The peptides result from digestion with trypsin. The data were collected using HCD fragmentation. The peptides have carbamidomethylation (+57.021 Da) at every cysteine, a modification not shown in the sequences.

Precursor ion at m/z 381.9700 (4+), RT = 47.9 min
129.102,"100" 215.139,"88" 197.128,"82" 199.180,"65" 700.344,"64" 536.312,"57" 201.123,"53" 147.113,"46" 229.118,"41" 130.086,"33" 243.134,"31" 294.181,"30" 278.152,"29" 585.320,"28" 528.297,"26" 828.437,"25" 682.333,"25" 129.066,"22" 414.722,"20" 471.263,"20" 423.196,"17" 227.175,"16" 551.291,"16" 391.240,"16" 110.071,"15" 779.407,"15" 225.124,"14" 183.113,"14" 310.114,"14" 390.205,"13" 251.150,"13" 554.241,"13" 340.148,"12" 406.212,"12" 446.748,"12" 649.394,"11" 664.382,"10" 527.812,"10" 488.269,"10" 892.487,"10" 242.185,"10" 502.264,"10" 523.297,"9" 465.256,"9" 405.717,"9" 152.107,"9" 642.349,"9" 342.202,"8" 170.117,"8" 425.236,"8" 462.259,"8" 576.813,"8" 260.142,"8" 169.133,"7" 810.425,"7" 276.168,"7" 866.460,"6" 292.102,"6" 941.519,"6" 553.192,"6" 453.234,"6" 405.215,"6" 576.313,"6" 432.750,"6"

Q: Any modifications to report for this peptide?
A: No modifications to list.

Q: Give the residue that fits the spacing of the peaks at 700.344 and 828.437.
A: Observed 128.093, residue mass 128.095, matched to lysine (K).

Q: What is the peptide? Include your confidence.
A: LEIDLLKGDHLMK [fairly high, 90%]

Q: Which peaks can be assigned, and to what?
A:
- 110.07: H immonium
- 129.10: y1-H2O+
- 130.09: y1-NH3+
- 147.11: y1+
- 199.18: internal LL-CO
- 201.12: internal ID-CO
- 215.14: a2+
- 225.12: b2-H2O+
- 227.18: internal LL
- 229.12: internal ID
- 242.19: internal LK
- 243.13: b2+
- 251.15: internal HL
- 260.14: y2-H2O+
- 278.15: y2+
- 310.11: internal GDH
- 342.20: internal IDL
- 391.24: y3+
- 405.72: y7-H2O++
- 406.21: y7-NH3++
- 414.72: y7++
- 423.20: internal GDHL
- 453.23: b4-H2O+
- 462.26: y8-H2O++
- 471.26: y8++
- 527.81: y9++
- 528.30: y4+
- 576.31: y10-H2O++
- 576.81: y10-NH3++
- 585.32: y10++
- 682.33: y6-H2O+
- 700.34: y6+
- 810.43: y7-H2O+
- 828.44: y7+
- 941.52: y8+

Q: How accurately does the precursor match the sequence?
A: Theory gives m/z 381.9668; the error is then +8.3 ppm.

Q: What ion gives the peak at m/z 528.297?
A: It is y4+ at m/z 528.297: the last 4 residues (HLMK), charge 1+.

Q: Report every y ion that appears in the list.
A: y1, y2, y3, y4, y6, y7, y8, y9 and y10.